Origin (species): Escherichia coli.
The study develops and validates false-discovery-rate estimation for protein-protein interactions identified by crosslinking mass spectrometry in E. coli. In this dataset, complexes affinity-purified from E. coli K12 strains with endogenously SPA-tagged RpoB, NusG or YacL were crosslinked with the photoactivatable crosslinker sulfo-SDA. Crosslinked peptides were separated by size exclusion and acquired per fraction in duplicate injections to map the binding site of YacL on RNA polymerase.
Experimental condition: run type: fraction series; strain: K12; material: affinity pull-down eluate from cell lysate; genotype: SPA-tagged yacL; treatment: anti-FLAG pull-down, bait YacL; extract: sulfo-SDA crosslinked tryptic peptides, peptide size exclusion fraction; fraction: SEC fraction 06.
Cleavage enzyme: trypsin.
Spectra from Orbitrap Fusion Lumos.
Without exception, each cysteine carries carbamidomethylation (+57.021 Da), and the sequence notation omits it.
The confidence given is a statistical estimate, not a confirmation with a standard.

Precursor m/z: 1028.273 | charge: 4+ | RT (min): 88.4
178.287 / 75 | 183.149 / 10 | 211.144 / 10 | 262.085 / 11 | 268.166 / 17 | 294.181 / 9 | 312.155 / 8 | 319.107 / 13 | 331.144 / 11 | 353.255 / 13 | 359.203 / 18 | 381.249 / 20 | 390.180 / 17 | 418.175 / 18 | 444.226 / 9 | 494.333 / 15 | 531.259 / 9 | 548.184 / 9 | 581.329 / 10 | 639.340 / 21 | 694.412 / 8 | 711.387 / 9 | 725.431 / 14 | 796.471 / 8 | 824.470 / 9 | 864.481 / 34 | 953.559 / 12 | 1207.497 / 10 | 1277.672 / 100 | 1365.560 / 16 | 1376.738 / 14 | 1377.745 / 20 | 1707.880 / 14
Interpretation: TCGVLSEDDTFGTITIAEPIGIICGIVPTTNPTSTAIFK
Reliability: low, 60%
Next best: none
Identified fragments:
183.149 → int(PI-CO)
211.144 → int(PI)
262.085 → b(2)+
268.166 → int(PIG)
294.181 → y(2)+
319.107 → b(3)+
331.144 → int(ICG)
381.249 → int(PIGI)
390.180 → a(4)+
418.175 → b(4)+
444.226 → int(GIIC)
494.333 → int(PIGII)
531.259 → b(5)+
639.340 → y(12)++
864.481 → y(8)+
1207.497 → b(11)-H2O+
1277.672 → y(12)+
1365.560 → b(13)-H2O+
1376.738 → y(13)+
1377.745 → y(13)+ iso1